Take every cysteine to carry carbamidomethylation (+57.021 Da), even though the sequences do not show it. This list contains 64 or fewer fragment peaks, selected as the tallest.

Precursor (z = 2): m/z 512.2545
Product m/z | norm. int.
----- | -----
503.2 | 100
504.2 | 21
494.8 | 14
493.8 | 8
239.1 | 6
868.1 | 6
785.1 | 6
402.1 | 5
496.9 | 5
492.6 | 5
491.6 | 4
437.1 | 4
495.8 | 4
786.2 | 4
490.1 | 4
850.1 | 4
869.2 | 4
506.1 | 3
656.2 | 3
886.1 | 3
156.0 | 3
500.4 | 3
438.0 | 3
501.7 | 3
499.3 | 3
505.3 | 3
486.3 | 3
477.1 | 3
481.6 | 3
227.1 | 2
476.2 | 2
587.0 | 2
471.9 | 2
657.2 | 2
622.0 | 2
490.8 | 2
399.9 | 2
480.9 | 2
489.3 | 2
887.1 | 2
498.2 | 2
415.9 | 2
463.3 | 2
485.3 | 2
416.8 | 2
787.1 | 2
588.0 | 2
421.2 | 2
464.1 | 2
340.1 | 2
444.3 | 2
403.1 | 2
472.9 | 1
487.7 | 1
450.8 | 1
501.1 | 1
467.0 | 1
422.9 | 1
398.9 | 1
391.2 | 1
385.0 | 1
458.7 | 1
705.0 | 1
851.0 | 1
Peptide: HTYGQPLAH
Confidence in the match: 0.99
Modifications: none; Elemental formula: C46H66N14O13; Monoisotopic mass: 1022.4934 Da; Cleavage: one end was not made by the enzyme; Order not fixed by the main ion series: G4-Q5, P6-L7
Annotation: 156.0 (y1 +H), 227.1 (y2 +A), 437.1 (y4 +PL), 622.0 (y6 +GQ), 785.1 (y7 +Y), 886.1 (y8 +T), 239.1 (b2 +HT), 402.1 (b3 +Y), 587.0 (b5 +GQ), 656.2 (a6), 503.2 (precursor-H2O^2+), 403.1 (b3 13C), 786.2 (y7 13C), 887.1 (y8 13C)

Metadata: Proteins were proteolysed with trypsin. Fragmentation was carried out by CID. Fragment masses are of low resolution, good to about 0.5 m/z.